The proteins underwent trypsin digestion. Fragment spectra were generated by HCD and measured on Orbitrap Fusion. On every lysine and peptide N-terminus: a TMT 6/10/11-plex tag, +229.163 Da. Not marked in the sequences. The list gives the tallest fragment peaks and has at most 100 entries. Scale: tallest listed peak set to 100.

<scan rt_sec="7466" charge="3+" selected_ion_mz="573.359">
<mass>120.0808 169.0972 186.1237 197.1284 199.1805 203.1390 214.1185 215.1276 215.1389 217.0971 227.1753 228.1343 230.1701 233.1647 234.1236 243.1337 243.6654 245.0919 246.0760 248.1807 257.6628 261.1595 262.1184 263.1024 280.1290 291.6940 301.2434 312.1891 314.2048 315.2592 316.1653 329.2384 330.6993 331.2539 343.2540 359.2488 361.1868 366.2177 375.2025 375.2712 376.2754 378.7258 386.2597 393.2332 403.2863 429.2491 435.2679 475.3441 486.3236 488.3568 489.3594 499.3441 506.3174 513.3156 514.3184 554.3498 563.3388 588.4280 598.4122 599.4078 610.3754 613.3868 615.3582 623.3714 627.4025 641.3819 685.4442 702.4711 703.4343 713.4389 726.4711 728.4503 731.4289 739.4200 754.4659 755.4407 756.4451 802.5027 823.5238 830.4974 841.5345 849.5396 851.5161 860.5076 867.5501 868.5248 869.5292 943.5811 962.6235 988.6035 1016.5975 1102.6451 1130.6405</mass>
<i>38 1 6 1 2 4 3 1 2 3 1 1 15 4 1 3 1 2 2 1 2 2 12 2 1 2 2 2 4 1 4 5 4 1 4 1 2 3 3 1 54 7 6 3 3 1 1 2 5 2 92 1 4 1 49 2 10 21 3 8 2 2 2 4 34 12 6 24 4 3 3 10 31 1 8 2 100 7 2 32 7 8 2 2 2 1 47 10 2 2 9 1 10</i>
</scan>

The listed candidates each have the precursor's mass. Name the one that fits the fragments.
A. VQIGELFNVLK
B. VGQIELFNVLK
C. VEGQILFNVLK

Answer: B
In terms of matched b and y ions, the counts are 12 for A, 14 for B and 11 for C.

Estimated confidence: 99%
Fragment ions:
756.4451  b5
489.3594  y2
376.2754  y1
514.3184  b3
869.5292  b6
120.0808  immonium F
627.4025  b4
702.4711  y4
588.4280  y3
230.1701  intact tag
262.1184  internal FN
728.4503  a5
1130.6405  b8
1016.5975  b7
849.5396  y5
599.4078  a4
841.5345  a6
186.1237  internal NV-CO
685.4442  y4-NH3
386.2597  b2
329.2384  b1
486.3236  a3
233.1647  internal LF-CO
243.1337  internal IE
214.1185  internal NV
375.2025  internal LFN
988.6035  a7
851.5161  b6-H2O
261.1595  internal LF
962.6235  y6
301.2434  a1
215.1389  internal IE-CO
361.1868  internal FNV
610.3754  b4-NH3
1102.6451  a8
234.1236  internal FN-CO
359.2488  y1-NH3
739.4200  b5-NH3